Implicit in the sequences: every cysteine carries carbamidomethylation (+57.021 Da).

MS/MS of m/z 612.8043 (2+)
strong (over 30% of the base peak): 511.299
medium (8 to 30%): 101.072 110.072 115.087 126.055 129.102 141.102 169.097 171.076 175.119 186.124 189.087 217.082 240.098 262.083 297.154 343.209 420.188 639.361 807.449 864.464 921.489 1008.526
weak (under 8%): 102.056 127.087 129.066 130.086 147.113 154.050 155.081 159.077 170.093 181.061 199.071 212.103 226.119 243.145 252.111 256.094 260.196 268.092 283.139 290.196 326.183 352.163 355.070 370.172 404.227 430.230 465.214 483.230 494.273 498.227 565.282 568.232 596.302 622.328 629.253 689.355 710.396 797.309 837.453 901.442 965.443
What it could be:
- SESGGPAQPAPAR	99%
Modified residues: none | Elemental formula: C50H81N17O19 | Theoretical neutral mass: 1223.5895 Da | Error: +3.7 ppm | Share of listed intensity explained: 60% | Bond coverage: 9 of 12 | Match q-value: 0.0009 | From protein: Uncharacterized protein (D9Q98_005323, A0A9D4TLV4) | Residues: 52-64 | Protein's organism: Chlorella vulgaris | Precursor neutral mass: 1223.594 Da | Stretches of unproven order: S1-E2, P9-A10, P11-A12
Marked peaks: Imm-Q = 101.072, Imm-E = 102.056, int(GP-CO) = 127.087, int(PA-CO) = 141.102, int(GP) = 155.081, int(PA) = 169.097, y1 = 175.119, a2 = 189.087, b2-H2O = 199.071, int(GGP) = 212.103, b2 = 217.082, int(QP) = 226.119, int(GGPA) = 283.139, int(PAQ) = 297.154, y3-NH3 = 326.183, y3 = 343.209, y8++ = 404.227, y5-NH3 = 494.273, y5 = 511.299, b7-H2O = 568.232, y6-NH3 = 622.328, y6 = 639.361, y7 = 710.396, y8 = 807.449, y9 = 864.464, y10 = 921.489, y11 = 1008.526

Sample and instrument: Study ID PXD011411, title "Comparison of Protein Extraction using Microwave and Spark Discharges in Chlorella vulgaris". Source species: Chlorella vulgaris. Experimental condition: material: whole cells; treatment: spark discharge; extract: pellet; time: directly processed. Proteins were proteolysed with trypsin. Mass spectrometer Q Exactive, fragmentation HCD.